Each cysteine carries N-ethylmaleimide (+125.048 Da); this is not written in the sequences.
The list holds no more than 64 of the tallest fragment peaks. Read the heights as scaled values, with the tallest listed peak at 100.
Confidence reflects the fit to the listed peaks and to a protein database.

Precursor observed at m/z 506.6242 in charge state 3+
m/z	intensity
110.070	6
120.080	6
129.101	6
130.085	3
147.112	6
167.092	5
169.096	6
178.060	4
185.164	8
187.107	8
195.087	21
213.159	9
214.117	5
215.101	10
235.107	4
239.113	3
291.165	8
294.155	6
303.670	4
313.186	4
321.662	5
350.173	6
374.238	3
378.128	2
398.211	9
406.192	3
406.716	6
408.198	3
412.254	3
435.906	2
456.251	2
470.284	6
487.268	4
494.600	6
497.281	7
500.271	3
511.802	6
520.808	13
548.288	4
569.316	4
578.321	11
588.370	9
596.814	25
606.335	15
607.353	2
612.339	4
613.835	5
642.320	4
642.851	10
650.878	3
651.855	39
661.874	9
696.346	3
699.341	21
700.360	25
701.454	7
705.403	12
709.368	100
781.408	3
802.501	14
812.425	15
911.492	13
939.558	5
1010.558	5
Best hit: LVLPGASVFHPPQR
Reliability: strong
Also possible: nothing close
Modified residues: none; Elemental formula: C71H112N20O17; Theoretical neutral mass: 1516.8514 Da; Mass error: -0.4 ppm; Cleavages seen: 5 of 13; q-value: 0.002; Stretches of unproven order: L1-V2, G5-V8, F9-H10, P11-R14
Explained peaks:
110.070	6	Imm-H
120.080	6	Imm-F
129.101	6	unassigned
130.085	3	unassigned
147.112	6	unassigned
167.092	5	unassigned
169.096	6	unassigned
178.060	4	unassigned
185.164	8	a2
187.107	8	unassigned
195.087	21	unassigned
213.159	9	b2
214.117	5	unassigned
215.101	10	unassigned
235.107	4	unassigned
239.113	3	unassigned
291.165	8	unassigned
294.155	6	unassigned
303.670	4	unassigned
313.186	4	unassigned
321.662	5	unassigned
350.173	6	unassigned
374.238	3	unassigned
378.128	2	unassigned
398.211	9	y11^3
406.192	3	unassigned
406.716	6	unassigned
408.198	3	unassigned
412.254	3	unassigned
435.906	2	y12^3
456.251	2	unassigned
470.284	6	unassigned
487.268	4	unassigned
494.600	6	unassigned
497.281	7	y4
500.271	3	unassigned
511.802	6	unassigned
520.808	13	unassigned
548.288	4	y10^2
569.316	4	unassigned
578.321	11	unassigned
588.370	9	unassigned
596.814	25	y11^2
606.335	15	unassigned
607.353	2	unassigned
612.339	4	unassigned
613.835	5	unassigned
642.320	4	unassigned
642.851	10	unassigned
650.878	3	unassigned
651.855	39	unassigned
661.874	9	unassigned
696.346	3	unassigned
699.341	21	unassigned
700.360	25	unassigned
701.454	7	unassigned
705.403	12	unassigned
709.368	100	unassigned
781.408	3	y6
802.501	14	unassigned
812.425	15	unassigned
911.492	13	unassigned
939.558	5	unassigned
1010.558	5	unassigned

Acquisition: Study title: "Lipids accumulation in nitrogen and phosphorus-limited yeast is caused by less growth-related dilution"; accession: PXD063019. The study's record names Yarrowia lipolytica and Rhodotorula toruloides. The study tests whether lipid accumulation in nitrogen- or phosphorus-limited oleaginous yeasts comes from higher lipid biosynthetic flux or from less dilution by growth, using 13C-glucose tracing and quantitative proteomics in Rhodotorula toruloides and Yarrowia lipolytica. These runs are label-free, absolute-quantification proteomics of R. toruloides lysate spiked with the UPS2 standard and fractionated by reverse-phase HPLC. Sample conditions: strain: IFO0880; material: cells; method: label-free data-dependent acquisition, Orbitrap Fusion Lumos. The enzyme used for digestion was trypsin. Fragmented by HCD.